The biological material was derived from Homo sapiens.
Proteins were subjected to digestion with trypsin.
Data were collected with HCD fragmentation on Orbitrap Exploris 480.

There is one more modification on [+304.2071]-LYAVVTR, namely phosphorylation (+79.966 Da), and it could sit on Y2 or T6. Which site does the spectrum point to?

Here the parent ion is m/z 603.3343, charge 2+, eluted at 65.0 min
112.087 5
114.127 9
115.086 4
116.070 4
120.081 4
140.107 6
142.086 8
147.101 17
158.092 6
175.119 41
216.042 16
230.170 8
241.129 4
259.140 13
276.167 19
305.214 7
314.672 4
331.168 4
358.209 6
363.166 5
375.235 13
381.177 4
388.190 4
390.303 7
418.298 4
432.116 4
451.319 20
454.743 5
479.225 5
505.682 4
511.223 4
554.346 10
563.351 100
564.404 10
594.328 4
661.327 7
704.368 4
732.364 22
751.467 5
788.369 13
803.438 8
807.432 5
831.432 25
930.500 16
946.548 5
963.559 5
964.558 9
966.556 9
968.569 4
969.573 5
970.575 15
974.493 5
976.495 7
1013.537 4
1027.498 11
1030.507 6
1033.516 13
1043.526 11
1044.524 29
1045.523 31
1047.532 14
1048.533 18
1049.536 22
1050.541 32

Site = Y2; peptide = [+304.2071]-LY[+79.9663]AVVTR. Y2 accounts for y2 at 276.167, b3 at 732.364 and b4 at 831.432, which T6 cannot do.

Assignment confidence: 0.99
Peak labels: 112.087 [R-NH3 immonium]; 158.092 [y1-NH3]; 175.119 [y1]; 216.042 [Y(ph) immonium]; 259.140 [y2-NH3]; 276.167 [y2]; 305.214 [intact tag]; 358.209 [y3-NH3]; 375.235 [y3]; 390.303 [a1]; 418.298 [b1]; 554.346 [prec-H3PO4²⁺]; 594.328 [prec-H2O²⁺]; 661.327 [b2]; 704.368 [a3]; 732.364 [b3]; 788.369 [y6]; 803.438 [a4]; 831.432 [b4]; 930.500 [b5]; 1013.537 [b6-H2O]